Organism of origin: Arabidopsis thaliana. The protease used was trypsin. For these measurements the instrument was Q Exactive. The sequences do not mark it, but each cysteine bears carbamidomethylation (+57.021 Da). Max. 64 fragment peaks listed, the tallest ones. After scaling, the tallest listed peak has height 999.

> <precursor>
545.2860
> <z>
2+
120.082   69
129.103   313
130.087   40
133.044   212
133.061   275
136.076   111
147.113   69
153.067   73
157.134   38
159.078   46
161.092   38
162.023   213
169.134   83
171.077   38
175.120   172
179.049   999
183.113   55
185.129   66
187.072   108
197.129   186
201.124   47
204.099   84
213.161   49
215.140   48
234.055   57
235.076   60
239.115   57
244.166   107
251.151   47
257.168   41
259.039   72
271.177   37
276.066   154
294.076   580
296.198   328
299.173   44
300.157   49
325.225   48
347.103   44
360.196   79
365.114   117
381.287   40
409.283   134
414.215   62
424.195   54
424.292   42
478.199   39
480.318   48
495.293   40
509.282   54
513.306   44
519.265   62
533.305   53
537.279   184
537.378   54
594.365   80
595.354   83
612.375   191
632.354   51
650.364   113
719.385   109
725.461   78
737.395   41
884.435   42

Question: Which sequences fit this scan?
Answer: {"TSKPVVIADC": 0.99}

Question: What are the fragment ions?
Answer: C(cam) immonium 133.04 | a2+ 161.09 | b2-H2O+ 171.08 | y1+ 179.05 | y2-H2O+ 276.07 | y2+ 294.08 | internal PVV 296.20 | b3-H2O+ 299.17 | b3-NH3+ 300.16 | internal KPV 325.23 | y3-H2O+ 347.10 | y3+ 365.11 | internal PVVI 409.28 | internal KPVV 424.29 | y4+ 478.20 | internal PVVIA 480.32 | b5-H2O+ 495.29 | b5+ 513.31 | b6-H2O+ 594.37 | b6-NH3+ 595.35 | b6+ 612.38 | b7+ 725.46

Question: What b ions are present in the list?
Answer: b5, b6 and b7.